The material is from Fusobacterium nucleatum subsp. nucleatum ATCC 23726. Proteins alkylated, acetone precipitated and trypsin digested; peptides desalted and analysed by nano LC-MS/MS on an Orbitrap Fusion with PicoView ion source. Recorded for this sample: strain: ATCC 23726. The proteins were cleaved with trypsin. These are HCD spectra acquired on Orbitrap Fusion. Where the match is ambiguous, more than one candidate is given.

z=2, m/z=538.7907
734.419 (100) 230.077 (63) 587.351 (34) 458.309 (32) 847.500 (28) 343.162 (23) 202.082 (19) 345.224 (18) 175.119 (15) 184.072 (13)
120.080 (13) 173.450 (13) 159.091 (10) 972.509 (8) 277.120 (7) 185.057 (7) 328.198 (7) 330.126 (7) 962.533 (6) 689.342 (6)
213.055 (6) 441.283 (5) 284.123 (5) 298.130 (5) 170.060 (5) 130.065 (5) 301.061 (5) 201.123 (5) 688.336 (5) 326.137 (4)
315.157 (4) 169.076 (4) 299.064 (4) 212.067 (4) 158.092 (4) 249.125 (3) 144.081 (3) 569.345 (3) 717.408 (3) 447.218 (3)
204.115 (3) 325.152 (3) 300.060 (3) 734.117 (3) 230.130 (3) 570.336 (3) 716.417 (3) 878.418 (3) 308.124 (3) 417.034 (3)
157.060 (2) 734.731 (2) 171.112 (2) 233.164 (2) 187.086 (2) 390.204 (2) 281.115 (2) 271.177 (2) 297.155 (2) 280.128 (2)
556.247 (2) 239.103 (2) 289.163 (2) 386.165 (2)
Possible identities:
1. NDIFEIGLR (firm, 99%)
Calculated monoisotopic mass: 1075.5662 Da | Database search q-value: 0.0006 | Source protein: TonB-dependent receptor plug domain protein (HMPREF0397_0113, D5RA78) | Residues: 458-466
Annotated peaks: 120.080 is imm(F), 158.092 is y1-NH3, 171.112 is int. IG, 175.119 is y1, 202.082 is a2, 212.067 is b2-H2O, 230.077 is b2, 249.125 is int. FE-CO, 271.177 is y2-NH3, 277.120 is int. FE, 325.152 is b3-H2O, 326.137 is b3-NH3, 328.198 is y3-NH3, 343.162 is b3, 345.224 is y3, 390.204 is int. IFE, 441.283 is y4-NH3, 458.309 is y4, 569.345 is y5-H2O, 587.351 is y5, 734.419 is y6, 847.500 is y7, 962.533 is y8